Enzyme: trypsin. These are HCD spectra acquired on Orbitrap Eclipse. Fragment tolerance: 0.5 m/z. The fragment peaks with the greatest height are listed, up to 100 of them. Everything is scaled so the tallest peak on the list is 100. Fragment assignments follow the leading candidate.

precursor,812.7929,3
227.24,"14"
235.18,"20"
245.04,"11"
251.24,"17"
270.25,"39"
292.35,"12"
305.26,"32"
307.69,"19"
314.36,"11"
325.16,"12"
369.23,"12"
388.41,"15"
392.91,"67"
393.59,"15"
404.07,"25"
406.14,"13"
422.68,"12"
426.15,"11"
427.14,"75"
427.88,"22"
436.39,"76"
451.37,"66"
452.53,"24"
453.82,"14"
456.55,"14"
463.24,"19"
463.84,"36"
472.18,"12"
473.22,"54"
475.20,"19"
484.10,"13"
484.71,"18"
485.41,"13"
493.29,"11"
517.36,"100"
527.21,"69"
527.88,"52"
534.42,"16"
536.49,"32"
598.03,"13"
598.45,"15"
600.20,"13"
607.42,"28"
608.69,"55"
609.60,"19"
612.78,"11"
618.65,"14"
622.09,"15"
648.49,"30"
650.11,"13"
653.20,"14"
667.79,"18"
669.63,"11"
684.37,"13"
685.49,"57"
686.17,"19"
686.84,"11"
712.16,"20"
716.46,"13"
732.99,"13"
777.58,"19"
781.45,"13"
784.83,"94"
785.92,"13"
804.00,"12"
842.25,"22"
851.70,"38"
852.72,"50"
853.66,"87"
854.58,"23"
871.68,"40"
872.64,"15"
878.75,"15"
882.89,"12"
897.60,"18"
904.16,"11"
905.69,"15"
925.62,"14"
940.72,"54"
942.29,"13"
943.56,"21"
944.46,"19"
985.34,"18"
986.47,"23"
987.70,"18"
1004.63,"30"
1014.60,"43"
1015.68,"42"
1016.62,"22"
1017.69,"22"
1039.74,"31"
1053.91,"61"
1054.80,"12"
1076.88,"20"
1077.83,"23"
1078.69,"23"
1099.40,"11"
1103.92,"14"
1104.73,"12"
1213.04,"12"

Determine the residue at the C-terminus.
It is lysine (K).

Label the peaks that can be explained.
451.37 y1+, 452.53 y1+ M+1, 517.36 b2+, 536.49 b8++, 598.45 y2+, 685.49 b4+, 871.68 b6+, 872.64 b6+ M+1, 1004.63 y5+

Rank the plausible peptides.
[TMTpro]-VIPAVSISYVVYENM[Oxidation]K[TMTpro]
P(correct): 0.99
Could also be: nothing close

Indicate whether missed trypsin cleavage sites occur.
No site was missed.

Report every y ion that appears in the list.
y1, y2 and y5.